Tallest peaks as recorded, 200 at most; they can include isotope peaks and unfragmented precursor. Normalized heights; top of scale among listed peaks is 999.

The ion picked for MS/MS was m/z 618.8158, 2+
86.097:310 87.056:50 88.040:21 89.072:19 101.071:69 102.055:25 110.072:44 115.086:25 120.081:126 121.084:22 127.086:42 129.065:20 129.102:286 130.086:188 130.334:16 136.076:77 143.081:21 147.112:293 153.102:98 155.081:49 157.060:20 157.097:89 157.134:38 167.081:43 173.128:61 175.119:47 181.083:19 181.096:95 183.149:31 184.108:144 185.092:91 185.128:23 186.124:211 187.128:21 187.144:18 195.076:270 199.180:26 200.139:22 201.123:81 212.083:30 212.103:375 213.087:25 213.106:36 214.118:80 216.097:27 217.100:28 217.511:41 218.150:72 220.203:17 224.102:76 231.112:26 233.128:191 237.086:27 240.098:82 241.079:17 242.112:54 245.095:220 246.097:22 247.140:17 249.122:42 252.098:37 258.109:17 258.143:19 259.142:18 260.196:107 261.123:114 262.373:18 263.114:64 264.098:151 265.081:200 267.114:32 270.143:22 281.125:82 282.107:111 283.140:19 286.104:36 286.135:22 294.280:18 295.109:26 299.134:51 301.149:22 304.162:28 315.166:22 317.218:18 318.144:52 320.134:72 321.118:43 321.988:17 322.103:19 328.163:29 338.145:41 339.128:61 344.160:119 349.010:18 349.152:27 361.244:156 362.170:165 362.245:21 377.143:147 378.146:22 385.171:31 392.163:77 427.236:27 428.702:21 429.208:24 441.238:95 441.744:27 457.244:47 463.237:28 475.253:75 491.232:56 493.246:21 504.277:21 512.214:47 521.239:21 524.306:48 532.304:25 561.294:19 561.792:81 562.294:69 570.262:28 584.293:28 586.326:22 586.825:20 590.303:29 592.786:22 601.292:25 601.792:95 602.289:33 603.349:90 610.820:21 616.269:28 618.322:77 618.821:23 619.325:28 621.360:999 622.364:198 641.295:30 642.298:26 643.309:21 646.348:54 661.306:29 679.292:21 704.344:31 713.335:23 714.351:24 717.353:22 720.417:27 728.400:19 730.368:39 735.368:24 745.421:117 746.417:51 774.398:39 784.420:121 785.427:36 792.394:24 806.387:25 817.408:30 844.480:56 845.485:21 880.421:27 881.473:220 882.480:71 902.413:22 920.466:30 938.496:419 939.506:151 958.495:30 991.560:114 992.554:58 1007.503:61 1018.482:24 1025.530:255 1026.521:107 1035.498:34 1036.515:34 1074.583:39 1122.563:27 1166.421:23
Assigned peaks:
86.097	imm(L/I)
87.056	a1
127.086	int. GP-CO
129.102	y1-H2O
130.086	y1-NH3
136.076	imm(Y)
147.112	y1
155.081	int. GP
157.097	int. PS-CO
167.081	int. PS-H2O
184.108	a2
185.092	int. PS
195.076	b2-NH3
212.103	b2
213.106	b2 13C
224.102	int. PSG-H2O
233.128	int. PY-CO
242.112	int. PSG
260.196	y2
261.123	int. PY
281.125	b3-H2O
282.107	b3-NH3
299.134	b3
318.144	int. GPY
338.145	b4-H2O
339.128	b4-NH3
344.160	int. PYT-H2O
361.244	y3
362.170	int. PYT
362.245	y3 13C
441.238	y7^2
441.744	y7^2 13C
475.253	int. PYTL
521.239	int. PYPY
524.306	y4
561.792	y10^2
562.294	y10^2 13C
603.349	y5-H2O
616.269	b6
621.360	y5
622.364	y5 13C
735.368	int. PYPYTL
784.420	y6
785.427	y6 13C
881.473	y7
882.480	y7 13C
938.496	y8
939.506	y8 13C
1025.530	y9
First choice: NPSGPYPYTLK
Confidence in the match: high, 99%
Other possibilities: none
Elemental formula: C58H85N13O17
Calculated monoisotopic mass: 1235.6186 Da
Bonds covered: 10 of 10
Source protein: Heterogeneous nuclear ribonucleoprotein L (hnrnpl, Q7ZW09)
Residues: 516-526
Taxon: Danio rerio
Precursor neutral mass: 1235.617 Da
Residues whose order the peaks leave open: none
Likely co-fragmented peptide: PM(+15.99)FVVNTNVAK, 2+, precursor 618.33. Ions: y2 218.150, b2 245.095, y3 317.218, b3 392.163, b4 491.232, y5 532.304, b5 590.303, y6 646.348, b6 704.344, y7 745.421, y9 991.560

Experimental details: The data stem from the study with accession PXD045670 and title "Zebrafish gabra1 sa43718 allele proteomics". Source species: Danio rerio. Conditions of this sample: material: whole brain homogenate. The protease used was trypsin. Instrument = Q Exactive.